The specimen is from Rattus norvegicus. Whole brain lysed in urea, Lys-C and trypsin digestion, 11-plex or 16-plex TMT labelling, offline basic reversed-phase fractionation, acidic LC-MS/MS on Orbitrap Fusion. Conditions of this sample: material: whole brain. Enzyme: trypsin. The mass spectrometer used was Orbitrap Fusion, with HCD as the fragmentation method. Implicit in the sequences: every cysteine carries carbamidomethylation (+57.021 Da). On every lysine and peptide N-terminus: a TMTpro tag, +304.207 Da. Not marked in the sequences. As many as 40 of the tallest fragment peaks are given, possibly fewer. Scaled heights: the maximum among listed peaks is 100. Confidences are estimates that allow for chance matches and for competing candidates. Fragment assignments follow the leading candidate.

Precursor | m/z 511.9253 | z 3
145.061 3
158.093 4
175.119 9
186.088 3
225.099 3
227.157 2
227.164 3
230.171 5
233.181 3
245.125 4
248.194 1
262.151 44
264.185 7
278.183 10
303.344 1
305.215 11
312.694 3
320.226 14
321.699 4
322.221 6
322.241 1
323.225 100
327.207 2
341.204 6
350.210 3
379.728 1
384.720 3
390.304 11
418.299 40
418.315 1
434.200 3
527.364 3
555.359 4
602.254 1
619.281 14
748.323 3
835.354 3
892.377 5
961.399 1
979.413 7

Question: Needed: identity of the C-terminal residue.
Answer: R = arginine.

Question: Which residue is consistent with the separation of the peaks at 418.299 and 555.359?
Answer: A residue mass of 137.059, that of histidine (H), matches the observed gap of 137.060.

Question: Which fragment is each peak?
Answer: 262.151 = y2+, 418.299 = b1+, 619.281 = y6+, 390.304 = a1+, 305.215 = tag ion, 278.183 = b2++, 175.119 = y1+, 979.413 = y10+, 341.204 = b4-H2O++, 892.377 = y9+, 555.359 = b2+, 321.699 = b3++, 158.093 = y1-NH3+, 245.125 = y2-NH3+, 434.200 = y4+, 748.323 = y7+, 384.720 = b5-H2O++, 835.354 = y8+, 312.694 = b3-H2O++, 145.061 = internal-SG, 350.210 = b4++, 186.088 = internal-GQ, 225.099 = internal-HS, 527.364 = a2+, 961.399 = y10-H2O+, 602.254 = y6-NH3+

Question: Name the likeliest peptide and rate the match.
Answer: LHSGSEGQGDSR
Match probability: 99%

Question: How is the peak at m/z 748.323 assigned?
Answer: The peak at m/z 748.323 belongs to y7+, i.e. the last 7 residues (EGQGDSR), charge 1+.

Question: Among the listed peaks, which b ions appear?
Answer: b1, b2, b3 and b4.

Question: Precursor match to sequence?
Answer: Expected m/z 511.9241; deviation +2.4 ppm.

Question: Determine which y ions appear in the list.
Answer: y1, y2, y4, y6, y7, y8, y9 and y10.